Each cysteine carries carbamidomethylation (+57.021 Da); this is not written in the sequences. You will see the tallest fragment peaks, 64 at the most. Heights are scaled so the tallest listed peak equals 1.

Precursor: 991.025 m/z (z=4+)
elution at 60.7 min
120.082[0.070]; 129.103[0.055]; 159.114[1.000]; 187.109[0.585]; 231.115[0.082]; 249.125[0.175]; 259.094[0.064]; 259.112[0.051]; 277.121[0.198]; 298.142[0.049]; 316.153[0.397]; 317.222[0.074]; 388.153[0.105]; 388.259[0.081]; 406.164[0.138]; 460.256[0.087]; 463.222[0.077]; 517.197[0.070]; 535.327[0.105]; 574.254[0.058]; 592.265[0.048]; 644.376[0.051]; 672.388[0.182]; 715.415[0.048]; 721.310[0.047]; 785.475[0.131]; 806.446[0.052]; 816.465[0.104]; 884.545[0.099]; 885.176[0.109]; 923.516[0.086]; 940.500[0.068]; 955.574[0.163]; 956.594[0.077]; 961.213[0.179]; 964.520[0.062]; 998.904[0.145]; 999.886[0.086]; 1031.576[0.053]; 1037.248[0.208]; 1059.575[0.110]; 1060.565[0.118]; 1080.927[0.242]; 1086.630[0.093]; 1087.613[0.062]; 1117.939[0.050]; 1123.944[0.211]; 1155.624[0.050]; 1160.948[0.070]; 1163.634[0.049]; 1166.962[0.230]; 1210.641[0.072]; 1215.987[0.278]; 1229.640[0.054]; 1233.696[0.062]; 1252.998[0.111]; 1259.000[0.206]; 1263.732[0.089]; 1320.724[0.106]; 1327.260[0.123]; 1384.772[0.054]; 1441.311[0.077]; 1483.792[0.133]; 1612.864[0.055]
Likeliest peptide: SVEFEEMDILDQGALQRLFKKYSFMAVIHFAGLK (prob. 0.99)
PTMs: none | Molecular formula: C183H282N44O50S2 | Calculated mass: 3960.0318 Da | Explained intensity: 80% | Cleavages seen: 22 of 33 | Source protein: UDP-glucose 4-epimerase (GALE, Q14376) | Order not shown by the fragments: S1-V2, Q12-K20, G32-K34
Peaks accounted for: 120.082 Imm-F | 129.103 y1-H2O | 159.114 y3 2+ | 187.109 b2 | 249.125 internal-EF-CO | 259.094 internal-EE | 259.112 internal-EF-H2O | 277.121 internal-EF | 298.142 b3-H2O | 316.153 b3 | 317.222 y3 | 388.153 internal-EFE-H2O | 388.259 y4 | 406.164 internal-EFE | 463.222 b4 | 535.327 y5 | 574.254 b5-H2O | 592.265 b5 | 672.388 y6 | 721.310 b6 | 785.475 y7 | 806.446 y14 2+ | 884.545 y8 | 885.176 y23 3+ | 923.516 y24 3+ | 955.574 y9 | 961.213 y25 3+ | 998.904 y26 3+ | 1037.248 y27 3+ | 1080.927 y28 3+ | 1086.630 y10 | 1123.944 y29 3+ | 1166.962 y30 3+ | 1215.987 y31 3+ | 1233.696 y11 | 1259.000 y32 3+ | 1320.724 y12 | 1327.260 y23 2+ | 1384.772 y24 2+ | 1441.311 y25 2+ | 1483.792 y13

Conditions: Sample source (organism): Homo sapiens. Proteins were subjected to digestion with trypsin. Fragmentation used: HCD.